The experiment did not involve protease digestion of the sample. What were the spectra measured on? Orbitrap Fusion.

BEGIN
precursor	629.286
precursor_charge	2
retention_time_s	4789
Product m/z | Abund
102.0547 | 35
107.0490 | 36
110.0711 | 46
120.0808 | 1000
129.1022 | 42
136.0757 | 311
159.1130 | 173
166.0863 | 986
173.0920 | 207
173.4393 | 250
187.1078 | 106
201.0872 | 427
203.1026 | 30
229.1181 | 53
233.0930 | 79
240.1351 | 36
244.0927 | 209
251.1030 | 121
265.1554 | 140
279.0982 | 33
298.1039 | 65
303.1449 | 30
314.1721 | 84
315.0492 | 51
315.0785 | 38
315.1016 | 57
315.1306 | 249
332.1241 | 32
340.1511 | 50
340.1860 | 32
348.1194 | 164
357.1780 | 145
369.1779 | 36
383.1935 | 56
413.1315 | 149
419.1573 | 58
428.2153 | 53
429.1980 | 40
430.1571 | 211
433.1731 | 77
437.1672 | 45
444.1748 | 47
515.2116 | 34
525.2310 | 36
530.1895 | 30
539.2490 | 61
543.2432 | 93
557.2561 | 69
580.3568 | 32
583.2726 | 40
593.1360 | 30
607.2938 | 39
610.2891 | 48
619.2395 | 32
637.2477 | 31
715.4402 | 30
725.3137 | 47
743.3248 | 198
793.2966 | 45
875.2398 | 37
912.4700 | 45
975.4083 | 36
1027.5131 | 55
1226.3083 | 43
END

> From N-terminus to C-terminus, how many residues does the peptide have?
Length: 11 residues.

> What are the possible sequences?
AEIDQADYSVF, probability 0.99

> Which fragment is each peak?
166.09: y1, 265.16: y2, 201.09: b2, 314.17: b3, 429.20: b4, 557.26: b5, 743.32: b7, 539.25: b5-H2O, 610.29: b6-H2O, 725.31: b7-H2O, 975.41: b9-H2O, 173.09: a2, 159.11: SV-CO internal, 187.11: SV internal, 229.12: ID internal, 233.09: YS-H2O internal, 244.09: DQ internal, 251.10: YS internal, 279.10: DY internal, 315.13: DQA internal, 357.18: IDQ internal, 428.22: IDQA internal, 430.16: DQAD internal, 437.17: ADYS internal, 102.05: immonium E, 120.08: immonium F, 136.08: immonium Y

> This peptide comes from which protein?
Cholesterol transporter ABCA5 (ABCA5, Q8WWZ7), residues 792 to 802.

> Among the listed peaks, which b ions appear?
b2, b3, b4, b5 and b7.

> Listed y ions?
y1 and y2.